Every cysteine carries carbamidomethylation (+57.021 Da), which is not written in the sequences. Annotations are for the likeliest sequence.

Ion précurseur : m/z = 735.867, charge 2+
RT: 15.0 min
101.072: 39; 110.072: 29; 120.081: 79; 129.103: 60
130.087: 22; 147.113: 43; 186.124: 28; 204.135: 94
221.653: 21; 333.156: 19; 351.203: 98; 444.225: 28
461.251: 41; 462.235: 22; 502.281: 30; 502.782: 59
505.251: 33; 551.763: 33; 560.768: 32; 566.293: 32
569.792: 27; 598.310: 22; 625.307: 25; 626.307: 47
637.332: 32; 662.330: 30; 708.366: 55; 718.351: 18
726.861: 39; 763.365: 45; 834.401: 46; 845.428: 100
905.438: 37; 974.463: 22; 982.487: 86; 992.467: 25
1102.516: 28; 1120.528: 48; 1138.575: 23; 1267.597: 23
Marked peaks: 147.113 y1+ | 204.135 y2+ | 351.203 y3+ | 566.293 y5+ | 637.332 y6+ | 708.366 y7+ | 845.428 y8+ | 982.487 y9+ | 1138.575 y11+ | 569.792 y11++ | 662.330 y13++ | 333.156 b3+ | 626.307 b6+ | 763.365 b7+ | 834.401 b8+ | 905.438 b9+ | 992.467 b10+ | 1120.528 b11+ | 560.768 b11++ | 1267.597 b12+ | 129.103 y1-H2O+ | 130.087 y1-NH3+ | 186.124 y2-H2O+ | 461.251 y4-H2O+ | 462.235 y4-NH3+ | 974.463 b10-H2O+ | 1102.516 b11-H2O+ | 551.763 b11-H2O++ | 598.310 a6+ | 726.861 p-H2O++ | 101.072 imm Q | 110.072 imm H | 120.081 imm F
Candidate sequences: {"FGQGVHHAASQFGK": "almost certain"}
Chemical formula: C66H95N21O18
Matched intensity: 87%
Backbone bonds with an ion: 11 of 13
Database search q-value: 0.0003
From protein: Suprabasin (SBSN, Q6UWP8)
Position in protein: 350-363

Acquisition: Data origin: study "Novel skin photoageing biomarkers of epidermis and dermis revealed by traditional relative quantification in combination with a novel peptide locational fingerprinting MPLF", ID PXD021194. The biological material was derived from Homo sapiens. Sample conditions: material: skin epidermis. Proteolysis: trypsin. Spectra were acquired by HCD fragmentation; the instrument was Q Exactive.